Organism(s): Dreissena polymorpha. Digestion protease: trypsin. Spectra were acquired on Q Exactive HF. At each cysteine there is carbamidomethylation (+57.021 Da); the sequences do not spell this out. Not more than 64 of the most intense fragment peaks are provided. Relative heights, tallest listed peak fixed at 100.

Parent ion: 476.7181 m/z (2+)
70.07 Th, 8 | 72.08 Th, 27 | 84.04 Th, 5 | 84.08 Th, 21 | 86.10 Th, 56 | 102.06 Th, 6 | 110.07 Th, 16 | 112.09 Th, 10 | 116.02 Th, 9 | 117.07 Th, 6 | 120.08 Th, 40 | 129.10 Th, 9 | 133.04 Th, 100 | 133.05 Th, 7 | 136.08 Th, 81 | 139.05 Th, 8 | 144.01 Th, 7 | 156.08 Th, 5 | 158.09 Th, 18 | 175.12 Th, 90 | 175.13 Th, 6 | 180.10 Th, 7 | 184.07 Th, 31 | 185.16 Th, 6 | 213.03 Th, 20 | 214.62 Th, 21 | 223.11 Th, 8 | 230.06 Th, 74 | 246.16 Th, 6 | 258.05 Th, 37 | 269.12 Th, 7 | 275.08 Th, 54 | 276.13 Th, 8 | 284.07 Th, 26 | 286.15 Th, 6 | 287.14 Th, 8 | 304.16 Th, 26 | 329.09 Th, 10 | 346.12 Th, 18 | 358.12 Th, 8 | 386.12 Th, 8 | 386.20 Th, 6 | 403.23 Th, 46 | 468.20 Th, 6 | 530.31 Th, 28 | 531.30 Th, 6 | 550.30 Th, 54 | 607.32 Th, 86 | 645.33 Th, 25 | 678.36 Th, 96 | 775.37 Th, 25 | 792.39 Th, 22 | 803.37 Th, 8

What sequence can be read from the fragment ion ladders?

The precursor ion at m/z 476.7181 carries charge 2+, so its neutral mass is 951.422 Da.

Here is the y series, read from the C-terminus and starting from water plus a proton (19.018):
y1 175.12: +156.10 = R
y2 304.16: +129.04 = E
y3 403.23: +99.07 = V
y4 550.30: +147.07 = F
y5 607.32: +57.02 = G
y6 678.36: +71.04 = A
y7 792.39: +114.03 = N
Intact peptide (MH+) less the final y ion: 160.04 = C(+57.02)

Here is the b series, read from the N-terminus and starting from a proton (1.007):
b2 275.08: +274.07 = a gap that fits C(+57.02) + N (order open)
b3 346.12: +71.04 = A

Matched to CNAGFVER, 951.423 Da calc.

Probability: 99%
Ions assigned:
72.08 imm V
84.04 imm E-H2O
102.06 imm E
112.09 imm R-NH3
120.08 imm F
133.04 a1
158.09 y1-NH3
175.12 y1
258.05 b2-NH3
275.08 b2
286.15 y2-H2O
287.14 y2-NH3
304.16 y2
329.09 b3-NH3
346.12 b3
386.12 b4-NH3
386.20 y3-NH3
403.23 y3
468.20 precursor-NH3^2
550.30 y4
607.32 y5
678.36 y6
775.37 y7-NH3
792.39 y7